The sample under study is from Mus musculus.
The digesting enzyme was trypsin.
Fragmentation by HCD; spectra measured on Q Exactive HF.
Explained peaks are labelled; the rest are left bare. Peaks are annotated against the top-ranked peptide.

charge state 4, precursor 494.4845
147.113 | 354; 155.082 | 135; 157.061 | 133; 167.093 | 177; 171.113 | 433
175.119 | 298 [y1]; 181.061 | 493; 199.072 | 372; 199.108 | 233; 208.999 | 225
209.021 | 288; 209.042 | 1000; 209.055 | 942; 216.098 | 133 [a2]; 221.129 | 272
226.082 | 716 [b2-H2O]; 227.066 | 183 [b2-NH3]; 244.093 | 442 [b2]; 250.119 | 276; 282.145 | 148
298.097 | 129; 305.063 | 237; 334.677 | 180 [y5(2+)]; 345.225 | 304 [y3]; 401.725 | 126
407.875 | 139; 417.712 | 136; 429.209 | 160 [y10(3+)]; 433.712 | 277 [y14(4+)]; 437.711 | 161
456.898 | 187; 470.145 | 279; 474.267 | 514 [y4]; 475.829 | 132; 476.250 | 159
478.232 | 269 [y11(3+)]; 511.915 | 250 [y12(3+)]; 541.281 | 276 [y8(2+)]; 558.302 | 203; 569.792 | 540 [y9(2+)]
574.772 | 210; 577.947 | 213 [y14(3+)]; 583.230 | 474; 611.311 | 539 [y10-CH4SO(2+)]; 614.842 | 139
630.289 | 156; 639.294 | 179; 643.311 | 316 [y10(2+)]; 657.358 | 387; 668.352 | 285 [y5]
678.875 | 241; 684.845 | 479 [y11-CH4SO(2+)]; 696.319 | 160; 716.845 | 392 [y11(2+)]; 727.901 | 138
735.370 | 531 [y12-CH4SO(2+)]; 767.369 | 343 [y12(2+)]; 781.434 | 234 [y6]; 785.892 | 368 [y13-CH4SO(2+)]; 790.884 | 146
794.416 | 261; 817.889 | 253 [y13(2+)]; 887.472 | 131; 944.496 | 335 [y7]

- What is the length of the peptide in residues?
  16 amino acid residues.

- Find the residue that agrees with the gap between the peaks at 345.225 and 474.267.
  The gap amounts to 129.042; the matching residue is glutamate (E) at residue mass 129.043.

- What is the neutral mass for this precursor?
  Applying (m/z − 1.00728) × 4 yields 1973.909 Da.

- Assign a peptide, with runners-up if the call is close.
  - ENPTTFM(ox)GHYLH(cam)EVAR: 90%